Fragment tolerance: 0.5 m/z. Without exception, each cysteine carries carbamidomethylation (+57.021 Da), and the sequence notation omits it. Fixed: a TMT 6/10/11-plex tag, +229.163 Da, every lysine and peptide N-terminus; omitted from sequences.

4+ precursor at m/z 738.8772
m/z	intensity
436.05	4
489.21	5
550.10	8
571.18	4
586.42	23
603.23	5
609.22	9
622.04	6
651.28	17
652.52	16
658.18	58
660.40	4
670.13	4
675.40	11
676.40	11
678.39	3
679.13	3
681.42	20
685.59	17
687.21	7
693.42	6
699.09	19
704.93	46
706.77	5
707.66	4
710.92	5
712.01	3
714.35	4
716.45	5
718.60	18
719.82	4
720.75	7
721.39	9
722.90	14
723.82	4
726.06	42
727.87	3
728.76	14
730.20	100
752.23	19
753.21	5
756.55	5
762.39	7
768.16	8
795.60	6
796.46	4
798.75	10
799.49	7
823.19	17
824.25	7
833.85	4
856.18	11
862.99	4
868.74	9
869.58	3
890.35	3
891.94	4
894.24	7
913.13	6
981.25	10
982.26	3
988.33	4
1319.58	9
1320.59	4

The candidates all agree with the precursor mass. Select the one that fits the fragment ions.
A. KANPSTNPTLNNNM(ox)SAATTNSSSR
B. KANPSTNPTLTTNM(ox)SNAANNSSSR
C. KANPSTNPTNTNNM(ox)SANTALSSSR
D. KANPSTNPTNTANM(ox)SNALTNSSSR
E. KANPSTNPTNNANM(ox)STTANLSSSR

A fits best. Ion types: b and y; matched: 16 for A, 6 for B, 7 for C, 7 for D and 8 for E.

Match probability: 0.99
Fragment matches:
y4	436.05
y5	550.10
b7++	586.42
y6	651.28
b2	658.18
b9++	685.59
y7	752.23
y7 13C	753.21
b11++	798.75
y8	823.19
y8 13C	824.25
b12++	856.18
y9	894.24
y10	981.25
y10 13C	982.26